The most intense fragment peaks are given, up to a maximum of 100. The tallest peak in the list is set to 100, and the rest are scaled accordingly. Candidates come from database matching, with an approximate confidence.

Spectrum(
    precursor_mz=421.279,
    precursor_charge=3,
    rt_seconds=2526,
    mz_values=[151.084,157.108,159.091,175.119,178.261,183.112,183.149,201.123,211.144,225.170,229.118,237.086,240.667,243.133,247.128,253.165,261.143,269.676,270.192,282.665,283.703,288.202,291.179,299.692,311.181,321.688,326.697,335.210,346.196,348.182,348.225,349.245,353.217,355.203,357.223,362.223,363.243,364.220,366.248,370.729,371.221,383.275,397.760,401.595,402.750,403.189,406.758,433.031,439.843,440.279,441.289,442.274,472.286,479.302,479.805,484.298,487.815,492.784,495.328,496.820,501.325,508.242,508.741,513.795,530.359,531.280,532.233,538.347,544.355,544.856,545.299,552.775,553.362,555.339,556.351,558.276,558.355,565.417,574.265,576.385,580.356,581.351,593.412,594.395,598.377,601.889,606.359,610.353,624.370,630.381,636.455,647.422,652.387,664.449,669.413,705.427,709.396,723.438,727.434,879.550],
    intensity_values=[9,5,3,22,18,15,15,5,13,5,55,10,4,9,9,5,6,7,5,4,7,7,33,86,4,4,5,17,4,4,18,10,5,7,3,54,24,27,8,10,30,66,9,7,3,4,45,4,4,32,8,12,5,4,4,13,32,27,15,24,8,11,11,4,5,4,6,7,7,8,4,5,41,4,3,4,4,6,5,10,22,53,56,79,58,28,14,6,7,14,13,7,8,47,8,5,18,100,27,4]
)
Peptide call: RLLPLAPGRLR
Estimated confidence: very strong
Theoretical neutral mass: 1260.8143 Da
Intensity explained: 45%
Cleavages seen: 9 of 10
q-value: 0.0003
Taxon: Homo sapiens
Precursor neutral mass: 1260.815 Da
Peak labels: y1 175.119, y2 288.202, y4 501.325, y5 598.377, y5^2 299.692, y6 669.413, y6^2 335.210, y8 879.550, y8^2 440.279, y9^2 496.820, y10^2 553.362, b2 270.192, b3 383.275, b4^2 240.667, b5 593.412, b6 664.449, b9^2 487.815, b10^2 544.355, y1-18 157.108, y4-17 484.298, y5-17 581.351, y5-17^2 291.179, y6-17 652.387, y6-17^2 326.697, b2-17 253.165, b3-17 366.248, b5-17 576.385, b6-17 647.422, b9-17^2 479.302, a5 565.417, a6 636.455, internal-LP-28 183.149, internal-LP 211.144, internal-PGR 311.181, b9-17^2 M+1 479.805, b10^2 M+1 544.856

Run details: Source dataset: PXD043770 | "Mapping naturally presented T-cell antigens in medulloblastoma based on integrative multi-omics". The sample was prepared from Homo sapiens. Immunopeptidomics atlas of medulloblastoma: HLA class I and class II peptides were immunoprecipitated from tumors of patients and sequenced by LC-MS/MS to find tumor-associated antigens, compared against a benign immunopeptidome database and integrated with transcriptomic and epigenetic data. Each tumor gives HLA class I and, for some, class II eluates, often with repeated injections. Sample conditions: material: brain tumor tissue; clinical group: medulloblastoma; extract: HLA class I immunoprecipitation (W6/32). Enzyme field: none; sample not digested. Precursors were fragmented using CID; instrument: Orbitrap Fusion Lumos.